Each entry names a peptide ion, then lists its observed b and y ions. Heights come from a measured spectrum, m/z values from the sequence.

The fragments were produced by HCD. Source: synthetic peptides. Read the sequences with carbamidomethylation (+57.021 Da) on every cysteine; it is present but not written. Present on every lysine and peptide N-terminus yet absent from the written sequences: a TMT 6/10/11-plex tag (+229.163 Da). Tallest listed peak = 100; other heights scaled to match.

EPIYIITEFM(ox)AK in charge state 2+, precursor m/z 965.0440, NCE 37
359.213/100 (b1)
376.276/31 (y1)
447.313/22 (y2)
456.266/17 (b2)
569.350/29 (b3)
594.348/3 (y3)
732.413/49 (b4)
741.417/5 (y4)
845.497/38 (b5)
870.459/5 (y5)
958.581/21 (b6)
971.507/8 (y6)
1059.629/9 (b7)
1084.591/6 (y7)
1188.671/12 (b8)
1197.675/3 (y8)
1335.740/6 (b9)
1360.738/2 (y9)
1570.875/4 (y11)

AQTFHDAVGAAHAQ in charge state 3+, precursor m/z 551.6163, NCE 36
147.076/10 (y1)
218.114/14 (y2)
301.207/4 (b1)
355.172/18 (y3)
407.724/18 (b5²⁺)
426.210/6 (y4)
429.266/13 (b2)
465.238/100 (b6²⁺)
488.733/4 (y10²⁺)
497.247/2 (y5)
500.756/66 (b7²⁺)
530.314/33 (b3)
550.290/26 (b8²⁺)
554.268/15 (y6)
578.801/56 (b9²⁺)
614.320/48 (b10²⁺)
649.838/26 (b11²⁺)
653.337/7 (y7)
677.382/42 (b4)
724.374/8 (y8)
814.441/2 (b5)
839.401/8 (y9)
929.468/2 (b6)
976.460/2 (y10)
1227.632/2 (b10)
1298.669/2 (b11)

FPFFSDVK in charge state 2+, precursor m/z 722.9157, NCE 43
376.276/67 (y1)
377.239/99 (b1)
474.291/8 (b2)
475.344/100 (y2)
534.800/1 (y7²⁺)
590.371/15 (y3)
621.360/11 (b3)
677.403/24 (y4)
768.428/5 (b4)
824.472/23 (y5)
855.460/2 (b5)
970.487/14 (b6)
971.540/12 (y6)
1068.593/30 (y7)

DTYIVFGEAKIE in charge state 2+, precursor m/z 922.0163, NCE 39
345.197/70 (b1)
446.245/63 (b2)
609.308/100 (b3)
618.402/19 (y3)
689.440/20 (y4)
722.392/72 (b4)
791.948/13 (b10²⁺)
818.482/5 (y5)
821.461/38 (b5)
848.490/2 (b11²⁺)
875.504/20 (y6)
968.529/10 (b6)
1022.572/19 (y7)
1025.551/5 (b7)
1121.640/12 (y8)
1154.593/9 (b8)
1225.630/4 (b9)
1234.724/4 (y9)
1397.788/2 (y10)
1498.835/1 (y11)

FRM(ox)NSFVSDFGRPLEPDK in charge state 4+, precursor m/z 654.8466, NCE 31
267.173/6 (b2²⁺)
294.681/11 (y3²⁺)
340.691/2 (b3²⁺)
376.276/31 (y1)
397.713/2 (b4²⁺)
441.229/4 (b5²⁺)
464.271/6 (y6²⁺)
491.303/4 (y2)
514.763/6 (b6²⁺)
563.951/24 (b12³⁺)
564.297/32 (b7²⁺)
570.832/5 (y8²⁺)
588.355/46 (y3)
607.813/2 (b8²⁺)
608.323/2 (y14³⁺)
644.367/100 (y9²⁺)
646.337/5 (y15³⁺)
665.327/49 (b9²⁺)
677.010/22 (b15³⁺)
701.880/11 (y10²⁺)
717.398/6 (y4)
738.861/3 (b10²⁺)
745.396/43 (y11²⁺)
747.383/2 (y17³⁺)
747.703/15 (b17³⁺)
767.372/2 (b11²⁺)
794.418/3 (b4)
794.930/25 (y12²⁺)
830.482/2 (y5)
845.422/1 (b12²⁺)
868.464/11 (y13²⁺)
911.980/4 (y14²⁺)
927.535/25 (y6)
969.002/6 (y15²⁺)
1015.012/2 (b15²⁺)
1028.519/1 (b6)
1042.520/2 (y16²⁺)
1121.052/1 (b17²⁺)

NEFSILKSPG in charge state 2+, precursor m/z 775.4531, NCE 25
173.092/3 (y2)
260.124/2 (y3)
344.213/9 (b1)
473.256/21 (b2)
617.382/13 (y4)
620.324/11 (b3)
645.895/66 (b7²⁺)
689.411/100 (b8²⁺)
707.356/6 (b4)
730.466/19 (y5)
820.440/14 (b5)
843.550/4 (y6)
930.582/9 (y7)
933.524/9 (b6)
1077.651/11 (y8)

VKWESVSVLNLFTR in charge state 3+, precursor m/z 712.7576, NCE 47
175.119/100 (y1)
276.167/19 (y2)
329.239/59 (b1)
343.752/30 (b2²⁺)
423.235/15 (y3)
436.792/18 (b3²⁺)
501.313/49 (b4²⁺)
536.319/21 (y4)
544.829/52 (b5²⁺)
594.363/26 (b6²⁺)
637.879/61 (b7²⁺)
650.362/14 (y5)
686.497/8 (b2)
687.413/15 (b8²⁺)
743.955/6 (b9²⁺)
763.446/11 (y6)
800.977/3 (b10²⁺)
949.547/13 (y8)
1001.618/5 (b4)
1048.615/4 (y9)
1088.651/5 (b5)
1135.647/9 (y10)
1264.690/5 (y11)
1450.769/2 (y12)

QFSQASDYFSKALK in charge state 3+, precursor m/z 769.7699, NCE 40
120.081/22 (immonium F)
358.229/100 (b1)
376.276/88 (y1)
459.331/8 (y4²⁺)
489.360/39 (y2)
502.847/17 (y5²⁺)
505.297/40 (b2)
560.397/52 (y3)
576.381/15 (y6²⁺)
592.329/27 (b3)
657.913/51 (y7²⁺)
715.426/5 (y8²⁺)
720.388/41 (b4)
758.942/7 (y9²⁺)
791.425/23 (b5)
794.461/13 (y10²⁺)
858.490/4 (y11²⁺)
874.456/11 (b11²⁺)
878.457/11 (b6)
902.006/12 (y12²⁺)
909.975/12 (b12²⁺)
917.655/10 (y4)
966.517/8 (b13²⁺)
975.540/22 (y13²⁺)
993.484/73 (b7)
1004.687/19 (y5)
1151.755/9 (y6)
1303.616/10 (b9)
1314.819/8 (y7)
1390.648/8 (b10)
1516.878/7 (y9)
1587.915/4 (y10)

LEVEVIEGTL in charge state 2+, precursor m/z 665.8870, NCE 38
132.102/8 (y1)
233.150/13 (y2)
290.171/2 (y3)
343.254/7 (b1)
472.297/14 (b2)
571.365/16 (b3)
700.408/95 (b4)
799.476/100 (b5)
912.560/27 (b6)
1041.603/11 (b7)
1098.624/6 (b8)

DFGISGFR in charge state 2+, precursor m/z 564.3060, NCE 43
175.119/73 (y1)
322.187/5 (y2)
345.197/55 (b1)
379.209/9 (y3)
466.241/11 (y4)
492.266/21 (b2)
549.287/100 (b3)
579.325/4 (y5)
636.346/15 (y6)
662.371/31 (b4)
749.403/18 (b5)
783.415/80 (y7)
806.425/23 (b6)

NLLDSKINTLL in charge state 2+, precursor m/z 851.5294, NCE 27
344.213/10 (b1)
457.297/12 (b2)
565.353/8 (b6²⁺)
570.381/10 (b3)
621.895/19 (b7²⁺)
678.916/21 (b8²⁺)
685.408/45 (b4)
729.440/43 (b9²⁺)
785.982/100 (b10²⁺)
930.619/2 (y6)
1017.651/21 (y7)
1129.698/1 (b6)
1132.677/5 (y8)
1242.782/1 (b7)
1245.762/4 (y9)
1358.846/2 (y10)

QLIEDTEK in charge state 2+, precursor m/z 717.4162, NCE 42
358.229/100 (b1)
376.276/32 (y1)
471.313/42 (b2)
505.318/8 (y2)
584.397/12 (b3)
606.366/19 (y3)
713.440/6 (b4)
721.393/7 (y4)
828.466/13 (b5)
850.436/7 (y5)
929.514/2 (b6)
963.520/4 (y6)
1058.557/2 (b7)
1076.604/5 (y7)